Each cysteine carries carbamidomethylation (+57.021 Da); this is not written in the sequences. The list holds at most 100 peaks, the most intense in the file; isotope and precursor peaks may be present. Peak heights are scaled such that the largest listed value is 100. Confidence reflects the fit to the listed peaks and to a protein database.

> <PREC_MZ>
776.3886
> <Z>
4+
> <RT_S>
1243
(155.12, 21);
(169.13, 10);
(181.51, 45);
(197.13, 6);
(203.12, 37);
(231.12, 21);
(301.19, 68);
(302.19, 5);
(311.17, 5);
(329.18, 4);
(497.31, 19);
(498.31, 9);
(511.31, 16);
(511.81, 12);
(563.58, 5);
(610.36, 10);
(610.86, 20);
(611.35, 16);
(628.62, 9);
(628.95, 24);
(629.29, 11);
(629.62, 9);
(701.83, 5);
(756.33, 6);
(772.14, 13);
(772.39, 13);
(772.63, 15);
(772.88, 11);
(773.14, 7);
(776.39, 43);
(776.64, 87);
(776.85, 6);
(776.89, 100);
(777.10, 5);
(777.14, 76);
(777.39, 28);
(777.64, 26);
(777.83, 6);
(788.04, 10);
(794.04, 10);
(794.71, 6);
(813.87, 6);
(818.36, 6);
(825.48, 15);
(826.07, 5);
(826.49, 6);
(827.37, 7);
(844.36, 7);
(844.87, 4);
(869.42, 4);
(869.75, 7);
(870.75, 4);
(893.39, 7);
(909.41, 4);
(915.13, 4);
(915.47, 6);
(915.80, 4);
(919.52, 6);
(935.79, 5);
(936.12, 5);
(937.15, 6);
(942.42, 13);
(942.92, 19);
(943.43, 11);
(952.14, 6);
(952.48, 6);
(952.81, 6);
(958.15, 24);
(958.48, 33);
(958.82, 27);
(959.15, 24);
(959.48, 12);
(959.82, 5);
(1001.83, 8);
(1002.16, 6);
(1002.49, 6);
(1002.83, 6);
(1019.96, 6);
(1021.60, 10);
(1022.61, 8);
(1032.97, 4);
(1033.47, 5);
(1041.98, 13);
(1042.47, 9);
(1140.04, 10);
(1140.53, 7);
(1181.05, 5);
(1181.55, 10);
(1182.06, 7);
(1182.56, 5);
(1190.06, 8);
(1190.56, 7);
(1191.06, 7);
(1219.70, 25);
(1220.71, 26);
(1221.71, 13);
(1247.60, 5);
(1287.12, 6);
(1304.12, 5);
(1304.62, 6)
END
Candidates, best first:
* VMEM(+15.99)LSNAHTDTFGHPVPTPVTLNPVPGK | high, 98%
Mods: oxidation on M4
Formula: C137H216N36O42S2
Calculated mass: 3101.5314 Da
Error: -2.0 ppm
Intensity explained: 70%
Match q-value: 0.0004
Order not shown by the fragments: M4-H15, P16-V17, P18-T19, P20-V21, P25-V26, P27-K29
Annotated peaks: [(776.89, "parent(4+) M+2"), (776.64, "parent(4+) M+1"), (777.14, "parent(4+) M+3"), (301.19, "y3"), (776.39, "parent(4+)"), (203.12, "a2"), (958.48, "y27(3+) M+1"), (958.82, "y27(3+) M+2"), (1220.71, "y12 M+1"), (1219.70, "y12"), (958.15, "y27(3+)"), (959.15, "y27(3+) M+3"), (231.12, "b2"), (942.92, "b17(2+) M+1"), (497.31, "y5"), (511.31, "y10(2+)"), (611.35, "y6"), (772.63, "parent-NH3(4+) M+2"), (825.48, "y8"), (942.42, "b17(2+)"), (772.14, "parent-NH3(4+)"), (772.39, "parent-NH3(4+) M+1"), (1221.71, "y12 M+2"), (511.81, "y10(2+) M+1"), (943.43, "b17(2+) M+2"), (772.88, "parent-NH3(4+) M+3"), (1021.60, "y10"), (610.36, "y12(2+)"), (169.13, "internal-PV-CO"), (1181.55, "b22-NH3(2+)"), (628.62, "b17(3+)"), (498.31, "y5 M+1"), (1190.06, "b22(2+)"), (1022.61, "y10 M+1"), (1001.83, "y28(3+)"), (1182.06, "b22-NH3(2+) M+1"), (1191.06, "b22(2+) M+2"), (869.75, "b24(3+) M+1"), (1190.56, "b22(2+) M+1"), (844.36, "b15(2+)"), (915.47, "y26(3+) M+1"), (1002.49, "y28(3+) M+2"), (1002.16, "y28(3+) M+1"), (826.49, "y8 M+1"), (197.13, "internal-PV"), (1002.83, "y28(3+) M+3"), (1033.47, "b19-NH3(2+) M+1"), (1181.05, "b22-H2O(2+)"), (1182.56, "b22-NH3(2+) M+2"), (302.19, "y3 M+1"), (311.17, "internal-NPV"), (915.80, "y26(3+) M+2"), (329.18, "internal-TLN"), (844.87, "b15(2+) M+1"), (915.13, "y26(3+)"), (869.42, "b24(3+)"), (1032.97, "b19-NH3(2+)")]

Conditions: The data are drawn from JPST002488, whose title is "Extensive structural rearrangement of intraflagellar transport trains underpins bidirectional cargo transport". Species: Chlamydomonas reinhardtii. Deciliated cilia cross-linked in situ with 1 mM DSSO, acetone precipitated, reduced, alkylated, digested with trypsin/LysC, C18 desalted, fractionated by Superdex 30 size exclusion chromatography; Orbitrap Eclipse LC-MS with FAIMS at several compensation voltages. Experimental condition: strain: CC-4422 (dhc1b-3, mt+); genotype: dhc1b-3 temperature-sensitive dynein-2 heavy chain mutant; material: cilia; treatment: 34 °C for 10 hours, in situ DSSO cross-linking; medium: Tris-acetate-phosphate (TAP); extract: DSSO cross-linked peptides, size exclusion chromatography fraction; fraction: SEC A4. The peptides result from digestion with trypsin. Spectra from Orbitrap Eclipse.